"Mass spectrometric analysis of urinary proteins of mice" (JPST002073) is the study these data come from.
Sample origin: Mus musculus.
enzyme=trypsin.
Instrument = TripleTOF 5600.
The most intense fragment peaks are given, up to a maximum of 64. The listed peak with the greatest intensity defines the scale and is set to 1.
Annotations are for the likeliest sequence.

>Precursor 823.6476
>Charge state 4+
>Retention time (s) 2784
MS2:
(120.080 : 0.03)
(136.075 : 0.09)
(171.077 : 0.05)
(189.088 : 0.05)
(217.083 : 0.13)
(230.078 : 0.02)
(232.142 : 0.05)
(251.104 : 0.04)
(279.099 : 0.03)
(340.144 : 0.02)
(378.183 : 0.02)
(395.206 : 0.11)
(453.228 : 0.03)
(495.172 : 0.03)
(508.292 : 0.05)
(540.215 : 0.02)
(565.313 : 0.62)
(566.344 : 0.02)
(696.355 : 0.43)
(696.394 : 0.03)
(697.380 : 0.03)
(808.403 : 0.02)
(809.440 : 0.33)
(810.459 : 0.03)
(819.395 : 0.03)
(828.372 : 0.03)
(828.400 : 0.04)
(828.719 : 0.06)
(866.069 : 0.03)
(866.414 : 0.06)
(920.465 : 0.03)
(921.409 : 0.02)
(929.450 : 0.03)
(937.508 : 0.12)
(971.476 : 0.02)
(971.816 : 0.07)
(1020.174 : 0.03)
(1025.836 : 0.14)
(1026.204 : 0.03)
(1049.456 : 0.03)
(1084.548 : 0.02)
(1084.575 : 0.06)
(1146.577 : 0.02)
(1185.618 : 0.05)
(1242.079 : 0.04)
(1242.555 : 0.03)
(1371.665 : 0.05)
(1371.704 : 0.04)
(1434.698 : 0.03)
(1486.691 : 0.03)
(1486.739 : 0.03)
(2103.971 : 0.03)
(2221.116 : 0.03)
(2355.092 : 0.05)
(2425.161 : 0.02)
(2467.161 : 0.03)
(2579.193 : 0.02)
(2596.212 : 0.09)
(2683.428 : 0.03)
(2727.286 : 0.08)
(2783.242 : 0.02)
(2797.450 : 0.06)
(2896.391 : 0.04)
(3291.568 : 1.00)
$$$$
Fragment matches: 232.142 (y2); 395.206 (y3); 508.292 (y4); 565.313 (y5); 696.355 (y6); 809.440 (y7); 937.508 (y8); 1084.548 (y9); 1185.618 (y10); 1371.665 (y12); 1486.691 (y13); 929.450 (y16^2); 2221.116 (y19); 1146.577 (y20^2); 808.403 (y21^3); 2797.450 (y24); 971.476 (y25^3); 1025.836 (y26^3); 217.083 (b2); 495.172 (b4); 1434.698 (b12); 2355.092 (b20); 1242.079 (b21^2); 828.372 (b21^3); 2596.212 (b22); 866.069 (b22^3); 2727.286 (b23); 378.183 (y3-NH3); 920.465 (y8-NH3); 2579.193 (b22-NH3); 189.088 (a2); 819.395 (parent-NH3^4); 3291.568 (parent); 230.078 (int DN); 251.104 (int DY-CO); 279.099 (int DY); 340.144 (int MAH); 453.228 (int LMAH); 540.215 (int YDNF); 120.080 (imm. F); 136.075 (imm. Y); 971.816 (y25^3 isotope)
Candidate: TDYDNFLMAHLINEKDGETFQLMGLYGR [99%]
Modified residues: none
Molecular formula: C146H219N37O46S2
Error: +7.2 ppm
Bonds covered: 18 of 27
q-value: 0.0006
Order not fixed by the main ion series: T1-D2, N5-L7, H10-I12, N13-K15, G17-E18, G27-R28